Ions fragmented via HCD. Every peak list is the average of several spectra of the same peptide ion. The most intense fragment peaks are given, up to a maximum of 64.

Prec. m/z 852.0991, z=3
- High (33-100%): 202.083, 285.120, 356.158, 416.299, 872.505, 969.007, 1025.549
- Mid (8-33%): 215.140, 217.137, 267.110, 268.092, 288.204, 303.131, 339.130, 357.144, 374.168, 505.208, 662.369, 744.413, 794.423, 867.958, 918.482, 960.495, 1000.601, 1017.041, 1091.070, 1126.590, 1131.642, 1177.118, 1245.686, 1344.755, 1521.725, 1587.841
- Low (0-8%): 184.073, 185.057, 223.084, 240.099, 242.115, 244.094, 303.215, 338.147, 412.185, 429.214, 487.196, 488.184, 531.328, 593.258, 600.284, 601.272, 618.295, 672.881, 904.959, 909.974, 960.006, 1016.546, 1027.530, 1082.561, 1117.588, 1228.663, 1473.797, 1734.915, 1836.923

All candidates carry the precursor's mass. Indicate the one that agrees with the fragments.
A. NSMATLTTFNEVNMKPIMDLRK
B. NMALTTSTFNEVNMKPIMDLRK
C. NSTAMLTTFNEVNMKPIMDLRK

The answer is C, NSTAMLTTFNEVNMKPIMDLRK. Matches among the b and y ions: 22 for A, 16 for B and 26 for C.

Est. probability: 99%
Peak identities:
| m/z | ion |
|---|---|
| 303.22 | y2 |
| 416.30 | y3 |
| 531.33 | y4 |
| 662.37 | y5 |
| 872.51 | y7 |
| 1000.60 | y8 |
| 1131.64 | y9 |
| 1245.69 | y10 |
| 1344.76 | y11 |
| 672.88 | y11²⁺ |
| 1473.80 | y12 |
| 1587.84 | y13 |
| 794.42 | y13²⁺ |
| 1734.92 | y14 |
| 867.96 | y14²⁺ |
| 918.48 | y15²⁺ |
| 969.01 | y16²⁺ |
| 1025.55 | y17²⁺ |
| 1091.07 | y18²⁺ |
| 1126.59 | y19²⁺ |
| 1177.12 | y20²⁺ |
| 202.08 | b2 |
| 303.13 | b3 |
| 374.17 | b4 |
| 505.21 | b5 |
| 618.30 | b6 |
| 1228.66 | y10-NH3 |
| 909.97 | y15-NH3²⁺ |
| 960.01 | y16-H2O²⁺ |
| 960.50 | y16-NH3²⁺ |
| 1016.55 | y17-H2O²⁺ |
| 1017.04 | y17-NH3²⁺ |
| 1082.56 | y18-NH3²⁺ |
| 1117.59 | y19-H2O²⁺ |
| 184.07 | b2-H2O |
| 185.06 | b2-NH3 |
| 285.12 | b3-H2O |
| 356.16 | b4-H2O |
| 357.14 | b4-NH3 |
| 487.20 | b5-H2O |
| 488.18 | b5-NH3 |
| 600.28 | b6-H2O |
| 601.27 | b6-NH3 |
| 215.14 | internal-LT |
| 244.09 | internal-NE |